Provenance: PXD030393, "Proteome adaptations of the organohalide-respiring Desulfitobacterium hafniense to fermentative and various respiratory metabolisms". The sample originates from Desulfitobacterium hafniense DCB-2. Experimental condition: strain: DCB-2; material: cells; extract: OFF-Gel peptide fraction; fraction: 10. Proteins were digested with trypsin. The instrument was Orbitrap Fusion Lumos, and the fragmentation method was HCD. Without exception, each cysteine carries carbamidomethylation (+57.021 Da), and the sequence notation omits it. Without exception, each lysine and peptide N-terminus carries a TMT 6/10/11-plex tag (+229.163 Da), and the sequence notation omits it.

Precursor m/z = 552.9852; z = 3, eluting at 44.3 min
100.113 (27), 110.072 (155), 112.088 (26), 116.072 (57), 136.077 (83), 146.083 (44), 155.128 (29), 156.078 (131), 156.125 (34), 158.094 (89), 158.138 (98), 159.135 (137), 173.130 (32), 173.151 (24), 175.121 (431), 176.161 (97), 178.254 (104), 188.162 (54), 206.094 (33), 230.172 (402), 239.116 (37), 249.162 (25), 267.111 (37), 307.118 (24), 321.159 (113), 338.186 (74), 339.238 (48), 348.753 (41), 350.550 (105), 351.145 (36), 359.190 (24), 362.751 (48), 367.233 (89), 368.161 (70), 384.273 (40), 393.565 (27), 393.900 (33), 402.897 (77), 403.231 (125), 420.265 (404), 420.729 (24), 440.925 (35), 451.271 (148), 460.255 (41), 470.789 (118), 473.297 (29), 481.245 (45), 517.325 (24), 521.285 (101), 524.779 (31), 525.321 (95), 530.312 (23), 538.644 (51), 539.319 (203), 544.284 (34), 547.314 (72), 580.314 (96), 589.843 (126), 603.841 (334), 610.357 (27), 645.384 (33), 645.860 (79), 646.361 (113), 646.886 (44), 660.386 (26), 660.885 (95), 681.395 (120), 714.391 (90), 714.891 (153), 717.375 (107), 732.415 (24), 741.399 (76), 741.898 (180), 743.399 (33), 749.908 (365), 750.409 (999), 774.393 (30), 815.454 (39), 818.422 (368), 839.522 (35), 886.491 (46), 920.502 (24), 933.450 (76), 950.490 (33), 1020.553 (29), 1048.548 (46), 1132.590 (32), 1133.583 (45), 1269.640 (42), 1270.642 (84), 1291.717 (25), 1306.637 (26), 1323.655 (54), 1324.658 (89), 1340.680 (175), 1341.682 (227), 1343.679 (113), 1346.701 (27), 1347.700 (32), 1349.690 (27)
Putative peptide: HKDTHEIYR
Confidence in the match: firm, 99%
PTMs: only the fixed ones | Theoretical neutral mass: 1655.9149 Da | Error: +11.4 ppm | Backbone bonds with an ion: 8 of 8 | Species: Desulfitobacterium hafniense | Observed mass: 1655.934 Da
Peaks accounted for:
175.121 y1
338.186 y2
451.271 y3
580.314 y4
717.375 y5
359.190 y5(2+)
818.422 y6
933.450 y7
645.860 y8(2+)
367.233 b1
362.751 b2(2+)
839.522 b3
420.265 b3(2+)
470.789 b4(2+)
539.319 b5(2+)
603.841 b6(2+)
660.386 b7(2+)
158.094 y1-NH3
321.159 y2-NH3
530.312 b5-H2O(2+)
339.238 a1
547.314 precursor-NH3(3+)
368.161 internal THE
481.245 internal THEI
110.072 imm. H
112.088 imm. R-NH3
136.077 imm. Y
230.172 intact tag
646.361 y8(2+)+i